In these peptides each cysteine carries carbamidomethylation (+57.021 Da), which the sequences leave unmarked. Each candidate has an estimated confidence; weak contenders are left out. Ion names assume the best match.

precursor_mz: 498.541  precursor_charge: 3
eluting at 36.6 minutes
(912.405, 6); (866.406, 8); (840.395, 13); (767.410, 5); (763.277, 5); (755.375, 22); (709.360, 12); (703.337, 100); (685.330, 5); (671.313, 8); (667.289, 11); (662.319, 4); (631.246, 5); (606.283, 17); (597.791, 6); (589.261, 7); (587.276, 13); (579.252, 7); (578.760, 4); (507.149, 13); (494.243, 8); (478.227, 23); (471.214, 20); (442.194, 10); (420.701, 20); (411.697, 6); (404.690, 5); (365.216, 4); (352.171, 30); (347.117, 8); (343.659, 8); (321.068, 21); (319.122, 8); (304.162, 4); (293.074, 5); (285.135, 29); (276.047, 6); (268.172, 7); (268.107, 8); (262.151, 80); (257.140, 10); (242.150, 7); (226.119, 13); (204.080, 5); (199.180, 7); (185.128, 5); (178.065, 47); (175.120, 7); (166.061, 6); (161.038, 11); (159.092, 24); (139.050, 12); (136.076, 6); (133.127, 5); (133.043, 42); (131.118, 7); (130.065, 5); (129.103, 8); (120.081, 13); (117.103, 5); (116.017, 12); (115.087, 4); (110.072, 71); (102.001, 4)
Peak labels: 175.12 y1, 262.15 y2, 478.23 y4, 606.28 y5, 703.34 y6, 352.17 y6^2, 840.40 y7, 420.70 y7^2, 587.28 y9^2, 667.29 y10^2, 321.07 b2, 507.15 b3, 589.26 y5-NH3, 685.33 y6-H2O, 343.66 y6-NH3^2, 411.70 y7-H2O^2, 578.76 y9-NH3^2, 133.04 a1, 293.07 a2, 226.12 internal PQ, 257.14 internal FH-CO, 285.14 internal FH, 319.12 internal CW-CO, 347.12 internal CW, 442.19 internal PQTD, 471.21 internal WFH, 631.25 internal CWFH, 110.07 immonium H, 120.08 immonium F, 159.09 immonium W
Interpretation: CCWFHPQTDSR 99%
Elemental formula: C63H88N20O19S2; Species: Homo sapiens; Neutral mass: 1492.601 Da

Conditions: The biological source of the sample is Homo sapiens. The sample: extract: whole proteome; method: triplex SILAC (light/medium/heavy), basic reversed-phase fractionation, Q Exactive; silac mix: light lenalidomide 1 uM, medium lenalidomide 10 uM, heavy DMSO; fraction: 05. Enzymatic digestion was performed using trypsin. Precursor fragmentation: HCD.